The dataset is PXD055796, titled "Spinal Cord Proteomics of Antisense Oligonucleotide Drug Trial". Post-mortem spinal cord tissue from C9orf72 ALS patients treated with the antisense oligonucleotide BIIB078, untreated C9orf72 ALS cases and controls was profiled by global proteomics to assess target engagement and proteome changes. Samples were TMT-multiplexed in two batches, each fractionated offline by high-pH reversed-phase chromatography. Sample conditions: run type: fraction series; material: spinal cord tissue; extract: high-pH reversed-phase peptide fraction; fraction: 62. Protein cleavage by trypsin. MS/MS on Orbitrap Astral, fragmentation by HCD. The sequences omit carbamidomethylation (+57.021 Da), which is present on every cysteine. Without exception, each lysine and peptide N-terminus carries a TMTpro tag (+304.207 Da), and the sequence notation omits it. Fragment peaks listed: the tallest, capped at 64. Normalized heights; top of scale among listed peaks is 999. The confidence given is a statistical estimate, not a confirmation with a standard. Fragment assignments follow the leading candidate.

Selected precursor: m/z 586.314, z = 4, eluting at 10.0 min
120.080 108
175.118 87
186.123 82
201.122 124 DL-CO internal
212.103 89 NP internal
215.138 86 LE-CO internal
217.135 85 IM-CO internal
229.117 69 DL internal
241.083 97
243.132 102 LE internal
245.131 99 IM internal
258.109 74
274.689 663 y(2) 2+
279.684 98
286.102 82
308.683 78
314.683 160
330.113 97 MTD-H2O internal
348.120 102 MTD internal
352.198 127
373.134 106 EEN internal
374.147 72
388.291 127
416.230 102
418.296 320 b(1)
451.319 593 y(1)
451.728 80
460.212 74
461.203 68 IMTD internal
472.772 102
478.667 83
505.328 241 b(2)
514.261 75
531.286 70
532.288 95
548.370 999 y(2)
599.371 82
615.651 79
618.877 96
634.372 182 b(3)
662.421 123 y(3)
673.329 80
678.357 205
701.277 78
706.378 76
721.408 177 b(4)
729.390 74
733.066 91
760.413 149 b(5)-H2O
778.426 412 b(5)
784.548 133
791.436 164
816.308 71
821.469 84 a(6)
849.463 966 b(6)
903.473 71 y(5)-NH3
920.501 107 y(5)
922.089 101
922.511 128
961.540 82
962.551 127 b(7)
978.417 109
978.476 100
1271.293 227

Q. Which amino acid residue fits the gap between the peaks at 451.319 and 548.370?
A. Delta = 97.051; match: proline (P) (residue mass 97.053).

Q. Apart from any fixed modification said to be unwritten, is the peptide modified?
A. No, nothing to report.

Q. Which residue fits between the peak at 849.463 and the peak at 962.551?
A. The peaks are 113.088 apart, matching leucine or isoleucine (L/I) with residue mass 113.084.

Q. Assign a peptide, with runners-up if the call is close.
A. LSESGAIMTDLEENPK
Match probability: 99%